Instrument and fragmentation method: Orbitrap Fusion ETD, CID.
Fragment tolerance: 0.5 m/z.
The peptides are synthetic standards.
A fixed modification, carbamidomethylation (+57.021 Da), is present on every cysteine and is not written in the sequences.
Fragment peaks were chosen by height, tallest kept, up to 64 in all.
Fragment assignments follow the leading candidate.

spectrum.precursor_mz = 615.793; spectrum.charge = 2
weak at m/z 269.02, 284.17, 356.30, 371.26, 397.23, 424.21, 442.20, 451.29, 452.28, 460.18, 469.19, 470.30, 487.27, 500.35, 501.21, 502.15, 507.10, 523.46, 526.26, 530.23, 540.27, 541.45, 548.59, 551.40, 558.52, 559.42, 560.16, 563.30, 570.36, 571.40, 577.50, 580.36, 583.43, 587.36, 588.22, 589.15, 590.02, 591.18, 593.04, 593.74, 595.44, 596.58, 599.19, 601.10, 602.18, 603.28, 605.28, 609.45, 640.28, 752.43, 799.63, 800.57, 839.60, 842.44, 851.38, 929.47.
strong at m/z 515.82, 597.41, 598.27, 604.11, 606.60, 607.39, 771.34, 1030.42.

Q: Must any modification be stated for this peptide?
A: None.

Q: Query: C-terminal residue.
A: Histidine [H].

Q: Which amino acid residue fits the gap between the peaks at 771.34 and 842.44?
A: Difference 71.10, in line with alanine (A) (residue mass 71.04).

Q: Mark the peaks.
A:
397.23: y3 +LQH
526.26: y4 +E
640.28: y5 +N
771.34: y6 +M
842.44: y7 +A
1030.42: y9 +TS
515.82: y9++
460.18: b5
591.18: b6 +M
371.26: b4-H2O
442.20: b5-H2O
929.47: y8 or b9-H2O
606.60: precursor-H2O++

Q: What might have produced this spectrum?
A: SITSAMNELQH
Probability: 0.99
Alternatives: -